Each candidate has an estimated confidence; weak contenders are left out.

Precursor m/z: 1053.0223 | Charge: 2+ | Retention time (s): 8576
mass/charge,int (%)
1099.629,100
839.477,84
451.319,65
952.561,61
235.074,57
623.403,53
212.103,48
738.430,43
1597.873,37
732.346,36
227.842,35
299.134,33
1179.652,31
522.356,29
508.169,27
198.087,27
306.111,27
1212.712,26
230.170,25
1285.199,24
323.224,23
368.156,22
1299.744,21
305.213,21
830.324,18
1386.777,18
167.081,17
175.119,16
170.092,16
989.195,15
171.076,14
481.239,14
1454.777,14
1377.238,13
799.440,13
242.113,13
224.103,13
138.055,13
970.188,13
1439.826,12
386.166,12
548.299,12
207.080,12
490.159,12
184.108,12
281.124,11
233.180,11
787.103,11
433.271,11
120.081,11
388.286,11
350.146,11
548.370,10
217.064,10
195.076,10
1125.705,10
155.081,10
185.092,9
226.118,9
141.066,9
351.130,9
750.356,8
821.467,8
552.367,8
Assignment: M(+15.99)SASDPNSSIFLTDTAK(+304.21) - 0.99
Modifications: oxidation on M1 and a TMTpro tag on K17
Formula: C83[13C]7H146N20[15N]2O33S
Calculated mass: 2104.0319 Da
Precursor mass error: -0.9 ppm
Explained intensity: 61%
Bonds covered: 13 of 16
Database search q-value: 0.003
Protein match: Tryptophan--tRNA ligase, cytoplasmic (WARS1, P23381)
Species: Homo sapiens
Observed mass: 2104.030 Da
Peak annotations:
ion	m/z
imm F	120.081
b2-CH4SO+	171.076
internal PN-CO	184.108
a2+	207.080
internal PN	212.103
b2-H2O+	217.064
b2+	235.074
b3-CH4SO+	242.113
internal PNS-H2O	281.124
internal PNS	299.134
tag ion	305.213
b3+	306.111
internal PNSS	386.166
y1+	451.319
b5-H2O+	490.159
b5+	508.169
y2+	522.356
y3+	623.403
y4+	738.430
y12++	799.440
y5-H2O+	821.467
y5+	839.477
y6+	952.561
y7+	1099.629
y8+	1212.712
y9+	1299.744
y10+	1386.777
y12+	1597.873

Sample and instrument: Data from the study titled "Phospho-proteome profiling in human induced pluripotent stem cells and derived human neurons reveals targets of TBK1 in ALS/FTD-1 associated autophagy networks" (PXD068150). Origin (species): Homo sapiens. Cell pellets lysed in guanidine HCl, reduced, alkylated, LysC/trypsin digested, TMTpro 18-plex labelled and pooled; TiO2 phosphopeptide enrichment with flow-through kept; high-pH reversed-phase fractionation; Orbitrap LC-MS/MS with HCD MS2. Sample conditions: method: TMTpro 18-plex, Orbitrap HCD MS2. Protease: trypsin. The data were collected using HCD fragmentation.